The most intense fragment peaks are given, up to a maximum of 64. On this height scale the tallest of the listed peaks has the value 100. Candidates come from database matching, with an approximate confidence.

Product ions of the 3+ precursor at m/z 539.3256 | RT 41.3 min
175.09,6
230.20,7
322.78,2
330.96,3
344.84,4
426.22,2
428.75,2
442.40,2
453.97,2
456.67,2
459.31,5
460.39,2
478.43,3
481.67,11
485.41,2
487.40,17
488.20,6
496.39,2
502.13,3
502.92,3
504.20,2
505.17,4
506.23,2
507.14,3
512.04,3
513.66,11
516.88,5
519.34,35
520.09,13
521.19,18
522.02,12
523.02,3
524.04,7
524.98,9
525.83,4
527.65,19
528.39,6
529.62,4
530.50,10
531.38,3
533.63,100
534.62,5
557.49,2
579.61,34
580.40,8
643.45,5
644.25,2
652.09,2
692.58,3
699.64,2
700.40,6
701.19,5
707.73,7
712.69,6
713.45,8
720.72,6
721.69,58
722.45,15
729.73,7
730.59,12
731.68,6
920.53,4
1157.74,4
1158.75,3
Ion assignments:
y1 +R	175.09
y3 +QR	459.31
b2^2 +[TMT6plex]-K[TMT6plex]T	344.84
b5^2 +PVA	478.43
b7 +SD	1157.74
b7^2	579.61
b9^2 +QR	721.69
b9^3	481.67
b6-NH3^2	513.66
p-H2O^3	533.63
y3 isotope	460.39
b7 isotope	1158.75
Likeliest peptide: [TMT6plex]-K[TMT6plex]TPVASDQRR [99%]
Mods: a TMT 6/10/11-plex tag on the N-terminus and a TMT 6/10/11-plex tag on K1 | Explained intensity: 42% | From protein: Proliferation marker protein Ki-67 (MKI67, P46013) | Residues: 587-596 | Taxon: Homo sapiens | Observed mass: 1614.955 Da | Residues whose order the peaks leave open: K1-T2, P3-A5, S6-D7, Q8-R9

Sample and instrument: The sample derives from Homo sapiens. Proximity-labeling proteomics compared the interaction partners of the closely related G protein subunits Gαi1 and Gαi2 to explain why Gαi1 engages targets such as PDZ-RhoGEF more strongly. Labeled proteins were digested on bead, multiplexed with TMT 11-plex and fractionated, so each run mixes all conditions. On-bead tryptic digestion of proximity-labeled proteins, TMT 11-plex labeling, high-pH reversed-phase fractionation into eight fractions; nanoLC C18 50 cm, Orbitrap Fusion with multinotch SPS-MS3 quantitation. The proteins had been digested by trypsin. Data were collected with CID fragmentation on Orbitrap Fusion. Expect fragment mass errors of up to 0.5 m/z.